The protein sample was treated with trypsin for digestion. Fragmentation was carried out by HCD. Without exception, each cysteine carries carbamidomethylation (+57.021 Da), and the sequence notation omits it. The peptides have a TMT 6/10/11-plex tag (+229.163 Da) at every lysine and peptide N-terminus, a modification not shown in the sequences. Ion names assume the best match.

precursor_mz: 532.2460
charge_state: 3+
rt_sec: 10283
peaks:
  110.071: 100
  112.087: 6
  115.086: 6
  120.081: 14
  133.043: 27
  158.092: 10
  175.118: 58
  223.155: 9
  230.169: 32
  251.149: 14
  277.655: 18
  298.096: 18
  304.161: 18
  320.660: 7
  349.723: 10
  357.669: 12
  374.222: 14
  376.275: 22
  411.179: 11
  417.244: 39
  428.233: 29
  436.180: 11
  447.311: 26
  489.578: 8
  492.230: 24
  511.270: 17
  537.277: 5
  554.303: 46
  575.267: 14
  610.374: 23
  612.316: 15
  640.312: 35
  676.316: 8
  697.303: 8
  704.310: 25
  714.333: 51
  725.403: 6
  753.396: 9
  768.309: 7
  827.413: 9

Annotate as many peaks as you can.
y1	175.118
y2	304.161
y3	417.244
y4	554.303
y4++	277.655
y5	714.333
y5++	357.669
y6	827.413
b2	492.230
b4	768.309
y1-NH3	158.092
y4-NH3	537.277
y5-NH3	697.303
b2-CH4SO	428.233
b3-CH4SO	575.267
b4-CH4SO	704.310
int HL-CO	223.155
int HL	251.149
int CH	298.096
int LCH	411.179
immonium H	110.071
immonium R-NH3	112.087
immonium C(cam)	133.043
tag ion	230.169

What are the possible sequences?
M[Oxidation]DM[Oxidation]ELCHLER [high]

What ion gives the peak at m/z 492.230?
What appears at m/z 492.230 is b2, namely the first 2 residues (MD), charge 1+.

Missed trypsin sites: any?
None were missed.

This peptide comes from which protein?
Cilia- and flagella-associated protein 43 (CHLRE_08g374700v5, A0A2K3DHL8), residues 1688 to 1697.

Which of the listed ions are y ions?
y1, y2, y3, y4, y5 and y6.